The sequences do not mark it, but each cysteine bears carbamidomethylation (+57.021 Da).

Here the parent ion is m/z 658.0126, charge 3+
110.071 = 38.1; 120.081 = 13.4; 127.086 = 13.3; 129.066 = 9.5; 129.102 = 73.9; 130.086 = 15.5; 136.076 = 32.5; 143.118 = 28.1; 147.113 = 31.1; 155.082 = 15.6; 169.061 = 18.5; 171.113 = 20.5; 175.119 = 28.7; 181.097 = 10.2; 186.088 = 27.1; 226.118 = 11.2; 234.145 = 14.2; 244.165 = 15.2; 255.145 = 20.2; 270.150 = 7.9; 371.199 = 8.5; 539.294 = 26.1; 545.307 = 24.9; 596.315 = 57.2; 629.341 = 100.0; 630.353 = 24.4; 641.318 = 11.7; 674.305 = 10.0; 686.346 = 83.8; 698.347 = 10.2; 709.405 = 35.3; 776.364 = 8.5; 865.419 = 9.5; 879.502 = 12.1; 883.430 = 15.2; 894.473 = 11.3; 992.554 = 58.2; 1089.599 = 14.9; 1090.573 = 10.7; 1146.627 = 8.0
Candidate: GQTGEKGPAGPP(+15.99)GLLGPP(+15.99)GPR [very low, 35%]; or other [moderate, 65%]
Ion assignments:
110.071 = 38.1 [n/a]; 120.081 = 13.4 [n/a]; 127.086 = 13.3 [n/a]; 129.066 = 9.5 [n/a]; 129.102 = 73.9 [n/a]; 130.086 = 15.5 [n/a]; 136.076 = 32.5 [n/a]; 143.118 = 28.1 [n/a]; 147.113 = 31.1 [n/a]; 155.082 = 15.6 [n/a]; 169.061 = 18.5 [b2-NH3]; 171.113 = 20.5 [n/a]; 175.119 = 28.7 [y1]; 181.097 = 10.2 [n/a]; 186.088 = 27.1 [b2]; 226.118 = 11.2 [GPA internal]; 234.145 = 14.2 [n/a]; 244.165 = 15.2 [n/a]; 255.145 = 20.2 [y2-NH3]; 270.150 = 7.9 [y5^2]; 371.199 = 8.5 [n/a]; 539.294 = 26.1 [y5]; 545.307 = 24.9 [y11^2]; 596.315 = 57.2 [y6]; 629.341 = 100.0 [n/a]; 630.353 = 24.4 [n/a]; 641.318 = 11.7 [n/a]; 674.305 = 10.0 [n/a]; 686.346 = 83.8 [n/a]; 698.347 = 10.2 [n/a]; 709.405 = 35.3 [y7]; 776.364 = 8.5 [n/a]; 865.419 = 9.5 [b10-H2O]; 879.502 = 12.1 [y9]; 883.430 = 15.2 [b10]; 894.473 = 11.3 [n/a]; 992.554 = 58.2 [y10]; 1089.599 = 14.9 [y11]; 1090.573 = 10.7 [n/a]; 1146.627 = 8.0 [y12]

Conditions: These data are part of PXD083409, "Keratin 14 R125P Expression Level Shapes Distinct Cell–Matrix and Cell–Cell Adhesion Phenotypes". Sampled organism(s): Homo sapiens. Recorded for this sample: material: integrin adhesion complexes from keratinocytes; time: 72 h culture; extract: DTBP-crosslinked integrin adhesion complex isolation, in-gel trypsin digestion. Digestion of the proteins employed trypsin. Spectrometer: Q Exactive HF.